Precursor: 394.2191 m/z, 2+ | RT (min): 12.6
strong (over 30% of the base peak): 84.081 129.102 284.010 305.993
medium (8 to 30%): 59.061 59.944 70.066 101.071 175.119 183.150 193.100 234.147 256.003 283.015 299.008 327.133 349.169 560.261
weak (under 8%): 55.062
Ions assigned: Imm-P 70.066, Imm-K-NH3 84.081, y1-H2O 129.102, y2 234.147, y3 349.169, y5 560.261
Possible identities:
1. KVPNDSK (0.90)
Elemental formula: C33H58N10O12
Mass error: +0.1 ppm
Intensity explained: 46%
Bonds covered: 3 of 6
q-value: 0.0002
From protein: PTS system mannose-specific EIIAB component (manL, A0A0H2ZLY8)
Taxon: Streptococcus pneumoniae
Neutral mass: 786.424 Da
Order not fixed by the main ion series: K1-V2, P3-N4, S6-K7

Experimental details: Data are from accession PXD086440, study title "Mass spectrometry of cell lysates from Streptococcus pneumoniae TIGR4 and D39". The study's record names Streptococcus pneumoniae TIGR4 and Streptococcus pneumoniae D39. Sample conditions: strain: D39; genotype: wild type; material: cell lysate; extract: size-exclusion fractions 4-5, >10 kDa, SDS-PAGE band. The digest was prepared with trypsin. Recorded on Q Exactive HF.